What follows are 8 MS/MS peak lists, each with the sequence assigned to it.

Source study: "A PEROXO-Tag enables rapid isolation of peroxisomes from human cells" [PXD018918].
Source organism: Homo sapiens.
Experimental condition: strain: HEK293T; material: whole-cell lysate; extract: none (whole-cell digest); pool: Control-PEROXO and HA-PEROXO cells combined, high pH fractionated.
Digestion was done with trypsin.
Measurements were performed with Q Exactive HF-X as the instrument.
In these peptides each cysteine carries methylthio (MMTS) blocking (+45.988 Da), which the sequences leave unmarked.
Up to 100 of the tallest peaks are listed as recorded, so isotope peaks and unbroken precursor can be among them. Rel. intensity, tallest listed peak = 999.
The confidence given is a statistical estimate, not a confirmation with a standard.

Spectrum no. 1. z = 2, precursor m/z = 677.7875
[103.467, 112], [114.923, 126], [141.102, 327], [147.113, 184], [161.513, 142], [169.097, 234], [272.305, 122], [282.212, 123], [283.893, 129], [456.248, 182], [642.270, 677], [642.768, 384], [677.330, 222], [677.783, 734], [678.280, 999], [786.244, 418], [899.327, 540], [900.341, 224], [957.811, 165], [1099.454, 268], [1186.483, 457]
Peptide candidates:
- APSSLIDDCMEK (firm)
Elemental formula: C54H91N13O21S3
Protein: TBC1 domain family member 4 (TBC1D4, O60343)
Location: 217-228
Order not fixed by the main ion series: S4-L5, D7-E11
Peaks accounted for:
ion	m/z
a2	141.102
y1	147.113
b2	169.097
b5	456.248
y11^2	642.270
y11^2 isotope	642.768
y6	786.244
y7	899.327
y9	1099.454
y10	1186.483

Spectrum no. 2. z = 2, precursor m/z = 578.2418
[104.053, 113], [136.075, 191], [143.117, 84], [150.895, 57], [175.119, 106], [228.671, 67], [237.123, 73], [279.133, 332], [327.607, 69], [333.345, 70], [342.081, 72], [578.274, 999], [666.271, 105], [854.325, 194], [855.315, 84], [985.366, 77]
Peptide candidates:
- GLMGMCVNER (good)
Elemental formula: C44H78N14O14S4
Protein: Peptidyl-prolyl cis-trans isomerase FKBP10 (FKBP10, Q96AY3)
Location: 105-114
Order not fixed by the main ion series: G1-L2, G4-M5, C6-E9
Peaks accounted for:
ion	m/z
M immonium	104.053
a2	143.117
y1	175.119
y5	666.271
y7	854.325
y8	985.366

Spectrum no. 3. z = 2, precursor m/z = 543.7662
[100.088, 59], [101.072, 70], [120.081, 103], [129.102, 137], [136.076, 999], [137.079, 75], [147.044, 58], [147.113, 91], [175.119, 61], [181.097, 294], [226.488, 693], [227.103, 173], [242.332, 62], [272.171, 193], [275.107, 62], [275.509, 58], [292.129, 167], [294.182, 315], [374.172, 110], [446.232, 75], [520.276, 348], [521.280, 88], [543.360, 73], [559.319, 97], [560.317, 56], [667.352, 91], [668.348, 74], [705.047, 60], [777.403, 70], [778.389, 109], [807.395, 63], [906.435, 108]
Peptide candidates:
- YQQFPEFK (firm)
Elemental formula: C53H71N11O14
Protein: Heme A synthase COX15 (COX15, Q7KZN9)
Location: 124-131
Order not fixed by the main ion series: Y1-Q2, P5-E6
Peaks accounted for:
ion	m/z
Q immonium	101.072
F immonium	120.081
y1-H2O	129.102
Y immonium	136.076
Y immonium isotope	137.079
y1	147.113
internal PE	227.103
b2-NH3	275.107
b2	292.129
y2	294.182
internal FPE	374.172
y4	520.276
y4 isotope	521.280
y5	667.352
y6-H2O	777.403
y7-NH3	906.435

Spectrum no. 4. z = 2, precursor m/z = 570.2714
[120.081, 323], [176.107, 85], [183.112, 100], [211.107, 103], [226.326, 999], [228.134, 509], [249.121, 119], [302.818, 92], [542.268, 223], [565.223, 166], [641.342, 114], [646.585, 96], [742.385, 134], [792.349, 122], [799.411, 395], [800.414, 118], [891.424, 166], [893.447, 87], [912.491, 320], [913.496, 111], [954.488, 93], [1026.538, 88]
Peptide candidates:
- FTVNLSGCPR (good)
Elemental formula: C48H78N14O14S2
Protein: Mini-chromosome maintenance complex-binding protein (MCMBP, Q9BTE3)
Location: 389-398
Order not fixed by the main ion series: F1-T2, N4-L5, S6-R10
Peaks accounted for:
ion	m/z
F immonium	120.081
b2	249.121
y5	565.223
y7	792.349
y8	891.424

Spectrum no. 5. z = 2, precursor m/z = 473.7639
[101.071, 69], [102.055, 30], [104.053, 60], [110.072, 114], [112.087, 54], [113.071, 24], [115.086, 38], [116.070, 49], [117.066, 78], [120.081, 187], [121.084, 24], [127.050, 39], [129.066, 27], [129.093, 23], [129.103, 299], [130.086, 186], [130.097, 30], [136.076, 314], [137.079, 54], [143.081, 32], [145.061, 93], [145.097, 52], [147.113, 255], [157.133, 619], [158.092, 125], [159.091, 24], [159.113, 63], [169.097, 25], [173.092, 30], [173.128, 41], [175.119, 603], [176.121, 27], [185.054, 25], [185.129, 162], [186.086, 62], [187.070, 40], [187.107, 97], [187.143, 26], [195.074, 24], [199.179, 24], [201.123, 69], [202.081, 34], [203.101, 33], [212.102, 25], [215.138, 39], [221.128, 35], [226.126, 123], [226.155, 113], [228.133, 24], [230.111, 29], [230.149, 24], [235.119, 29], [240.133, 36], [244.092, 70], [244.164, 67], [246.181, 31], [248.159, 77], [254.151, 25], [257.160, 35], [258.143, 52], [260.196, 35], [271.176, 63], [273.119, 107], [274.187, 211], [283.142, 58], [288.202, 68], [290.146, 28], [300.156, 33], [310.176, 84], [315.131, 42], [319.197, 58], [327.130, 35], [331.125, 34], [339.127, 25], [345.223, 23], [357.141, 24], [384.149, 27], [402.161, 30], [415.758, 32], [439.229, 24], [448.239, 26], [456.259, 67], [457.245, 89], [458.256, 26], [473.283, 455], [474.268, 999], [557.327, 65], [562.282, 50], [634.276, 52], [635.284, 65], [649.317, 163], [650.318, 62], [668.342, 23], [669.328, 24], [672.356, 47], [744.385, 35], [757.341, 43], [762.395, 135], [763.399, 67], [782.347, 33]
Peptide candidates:
- AILSNEATK (firm)
Elemental formula: C40H71N11O15
Protein: Ubiquitin-like modifier-activating enzyme 6 (UBA6, A0AVT1)
Location: 831-839
Order not fixed by the main ion series: A1-I2
Peaks accounted for:
ion	m/z
E immonium	102.055
y1-H2O	129.103
y1-NH3	130.086
y1	147.113
a2	157.133
b2	185.129
y2-H2O	230.149
y2	248.159
internal NEA	315.131
y3	319.197
internal SNE	331.125
internal SNEA	402.161
y4	448.239
y5	562.282
y6	649.317
y6 isotope	650.318
y7-H2O	744.385
y7	762.395
y7 isotope	763.399

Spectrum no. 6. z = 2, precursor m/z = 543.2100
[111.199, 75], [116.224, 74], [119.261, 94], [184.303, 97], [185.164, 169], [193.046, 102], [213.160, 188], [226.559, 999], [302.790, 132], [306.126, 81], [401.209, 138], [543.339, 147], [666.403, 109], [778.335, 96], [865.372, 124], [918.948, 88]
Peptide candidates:
- CASSNWSER (good)
Elemental formula: C42H64N14O16S2
Order not fixed by the main ion series: C1-A2, S4-R9
Peaks accounted for:
ion	m/z
a2	193.046
y6	778.335
y7	865.372

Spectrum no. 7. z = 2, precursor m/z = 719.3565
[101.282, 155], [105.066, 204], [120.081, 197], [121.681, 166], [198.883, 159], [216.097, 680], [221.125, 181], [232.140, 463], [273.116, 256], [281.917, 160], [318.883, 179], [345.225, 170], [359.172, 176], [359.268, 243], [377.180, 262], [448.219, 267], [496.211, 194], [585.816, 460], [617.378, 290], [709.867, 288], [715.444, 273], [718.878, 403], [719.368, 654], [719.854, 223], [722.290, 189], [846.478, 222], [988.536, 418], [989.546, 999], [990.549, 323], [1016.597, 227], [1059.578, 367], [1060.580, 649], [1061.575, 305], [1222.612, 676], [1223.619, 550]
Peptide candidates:
- SQGCSEQVLTVLK (good)
Elemental formula: C59H104N16O21S2
Protein: DNA-dependent protein kinase catalytic subunit (PRKDC, P78527)
Location: 3290-3302
Order not fixed by the main ion series: S1-Q2, S5-T10, V11-K13
Peaks accounted for:
ion	m/z
b2	216.097
b3	273.116
y3	359.268
y9	1016.597
y11	1222.612
y11 isotope	1223.619

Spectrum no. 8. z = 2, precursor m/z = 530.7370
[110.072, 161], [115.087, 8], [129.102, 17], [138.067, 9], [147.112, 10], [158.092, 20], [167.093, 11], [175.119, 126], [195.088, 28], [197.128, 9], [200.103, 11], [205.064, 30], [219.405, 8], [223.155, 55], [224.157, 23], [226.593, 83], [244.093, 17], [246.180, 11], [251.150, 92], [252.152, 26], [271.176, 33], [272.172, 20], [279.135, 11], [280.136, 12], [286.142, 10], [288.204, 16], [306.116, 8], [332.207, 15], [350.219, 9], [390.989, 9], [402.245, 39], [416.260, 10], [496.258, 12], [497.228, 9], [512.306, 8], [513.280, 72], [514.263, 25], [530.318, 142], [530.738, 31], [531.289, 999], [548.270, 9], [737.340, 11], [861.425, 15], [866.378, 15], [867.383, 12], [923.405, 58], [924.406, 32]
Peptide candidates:
- HGECAQTIR (firm)
Elemental formula: C41H69N15O14S2
Protein: Phospholipase A-2-activating protein (PLAA, Q9Y263)
Location: 260-268
Order not fixed by the main ion series: C4-T7
Peaks accounted for:
ion	m/z
H immonium	110.072
y1-NH3	158.092
a2	167.093
y1	175.119
b2	195.088
internal AQ	200.103
y2-NH3	271.176
y2	288.204
b3-H2O	306.116
precursor^2	530.738
y6	737.340
y7	866.378
y7 isotope	867.383
y8	923.405
y8 isotope	924.406